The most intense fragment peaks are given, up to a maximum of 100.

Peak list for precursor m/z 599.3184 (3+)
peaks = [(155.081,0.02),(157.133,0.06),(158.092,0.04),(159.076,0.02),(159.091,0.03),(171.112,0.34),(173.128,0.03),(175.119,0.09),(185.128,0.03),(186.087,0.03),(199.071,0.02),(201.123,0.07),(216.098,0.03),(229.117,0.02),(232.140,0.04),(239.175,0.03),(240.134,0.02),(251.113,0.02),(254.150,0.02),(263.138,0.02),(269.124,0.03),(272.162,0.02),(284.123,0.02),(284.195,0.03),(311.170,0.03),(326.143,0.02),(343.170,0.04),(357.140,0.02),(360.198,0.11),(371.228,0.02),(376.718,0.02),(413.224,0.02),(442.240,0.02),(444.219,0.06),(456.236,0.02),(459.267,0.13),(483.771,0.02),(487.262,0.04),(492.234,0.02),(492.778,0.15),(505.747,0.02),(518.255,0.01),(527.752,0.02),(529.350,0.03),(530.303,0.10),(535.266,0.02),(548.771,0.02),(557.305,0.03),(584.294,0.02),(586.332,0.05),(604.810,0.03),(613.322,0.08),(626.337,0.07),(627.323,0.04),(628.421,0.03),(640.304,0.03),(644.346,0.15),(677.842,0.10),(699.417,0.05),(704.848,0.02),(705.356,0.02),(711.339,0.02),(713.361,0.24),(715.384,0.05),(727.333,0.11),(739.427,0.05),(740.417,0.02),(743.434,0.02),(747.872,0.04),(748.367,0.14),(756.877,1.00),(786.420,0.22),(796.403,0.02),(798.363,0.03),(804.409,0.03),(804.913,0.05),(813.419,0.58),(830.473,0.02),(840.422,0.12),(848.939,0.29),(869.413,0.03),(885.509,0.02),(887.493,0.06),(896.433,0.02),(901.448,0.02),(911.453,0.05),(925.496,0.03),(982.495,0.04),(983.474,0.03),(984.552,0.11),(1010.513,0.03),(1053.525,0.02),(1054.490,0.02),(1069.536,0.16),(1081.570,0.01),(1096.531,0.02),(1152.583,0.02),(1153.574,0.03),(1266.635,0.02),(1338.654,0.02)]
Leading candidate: VAISAERPADAANAVQGR
Confidence: very high
Could also be: none found
Monoisotopic mass: 1794.9337 Da
Precursor error: -0.2 ppm
Matched intensity: 72%
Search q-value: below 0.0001
Protein's organism: Ruegeria pomeroyi
Precursor neutral mass: 1794.933 Da
Matched peaks: 157.13 is AI-CO internal, 158.09 is y1-NH3, 159.08 is SA internal, 171.11 is b2, 173.13 is IS-CO internal, 175.12 is y1, 185.13 is AI internal, 186.09 is AN internal, 201.12 is IS internal, 232.14 is y2, 254.15 is AIS-H2O internal, 272.16 is AIS internal, 284.12 is PAD internal, 284.20 is b3, 343.17 is y3-NH3, 360.20 is y3, 371.23 is b4, 442.24 is y4-NH3, 444.22 is SAER internal, 459.27 is y4, 530.30 is y5, 604.81 is y12-NH3²⁺, 613.32 is y12²⁺, 627.32 is y6-NH3, 644.35 is y6, 677.84 is y13²⁺, 704.85 is y14-NH3²⁺, 705.36 is y14-NH3²⁺ M+1, 713.36 is y14²⁺, 715.38 is y7, 747.87 is y15-H2O²⁺, 748.37 is y15-NH3²⁺, 756.88 is y15²⁺, 786.42 is y8, 804.41 is y16-H2O²⁺, 804.91 is y16-NH3²⁺, 813.42 is y16²⁺, 840.42 is y17-NH3²⁺, 848.94 is y17²⁺, 901.45 is y9, 1069.54 is y11, 1081.57 is b11, 1266.64 is b13

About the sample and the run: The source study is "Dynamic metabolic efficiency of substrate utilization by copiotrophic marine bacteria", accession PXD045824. Species in the dataset: Alteromonas macleodii and Ruegeria pomeroyi DSS-3. Recorded for this sample: strain: DSS-3; material: cells; medium: acetate. The proteins were cleaved with trypsin. MS instrument: Orbitrap Fusion.